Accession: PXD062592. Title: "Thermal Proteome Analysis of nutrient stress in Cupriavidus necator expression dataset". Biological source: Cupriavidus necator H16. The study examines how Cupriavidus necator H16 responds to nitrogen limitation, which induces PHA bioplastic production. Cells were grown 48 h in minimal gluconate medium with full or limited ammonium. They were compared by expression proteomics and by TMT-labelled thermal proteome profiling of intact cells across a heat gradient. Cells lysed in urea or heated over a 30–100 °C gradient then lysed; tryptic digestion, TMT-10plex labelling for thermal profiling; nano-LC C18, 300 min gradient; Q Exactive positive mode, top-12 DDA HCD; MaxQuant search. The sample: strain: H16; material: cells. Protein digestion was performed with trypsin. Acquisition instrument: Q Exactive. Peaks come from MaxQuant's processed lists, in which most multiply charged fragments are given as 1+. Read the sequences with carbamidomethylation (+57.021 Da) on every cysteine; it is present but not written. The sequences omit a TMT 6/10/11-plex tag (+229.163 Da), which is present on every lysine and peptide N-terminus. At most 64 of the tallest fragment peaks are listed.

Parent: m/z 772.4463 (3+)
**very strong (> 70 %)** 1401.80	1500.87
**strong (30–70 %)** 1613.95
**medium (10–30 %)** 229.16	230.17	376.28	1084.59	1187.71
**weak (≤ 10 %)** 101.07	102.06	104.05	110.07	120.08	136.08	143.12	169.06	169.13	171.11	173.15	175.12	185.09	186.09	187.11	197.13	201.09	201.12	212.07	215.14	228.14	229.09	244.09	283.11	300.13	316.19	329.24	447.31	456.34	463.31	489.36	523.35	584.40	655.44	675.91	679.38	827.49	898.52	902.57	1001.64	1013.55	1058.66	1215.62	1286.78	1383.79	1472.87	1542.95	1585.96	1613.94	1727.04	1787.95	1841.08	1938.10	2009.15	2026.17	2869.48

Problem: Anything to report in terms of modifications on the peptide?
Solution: No modifications to list.

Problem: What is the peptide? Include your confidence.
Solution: VKSEVGEVDVLINNAGIT (99%)

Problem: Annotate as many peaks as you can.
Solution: 329.24 b1 | 902.57 b4 | 1001.64 b5 | 1058.66 b6 | 1187.71 b7 | 1286.78 b8 | 1401.80 b9 | 1500.87 b10 | 1613.95 b11 | 1727.04 b12 | 1841.08 b13 | 2026.17 b15 | 102.06 y1-H2O | 215.14 y2-H2O | 1383.79 b9-H2O | 1938.10 b14-NH3 | 2009.15 b15-NH3 | 1472.87 a10 | 1585.96 a11 | 143.12 internal GI-CO | 171.11 internal GI | 186.09 internal NA | 228.14 internal IN | 229.09 internal NN | 300.13 internal NNA | 230.17 intact tag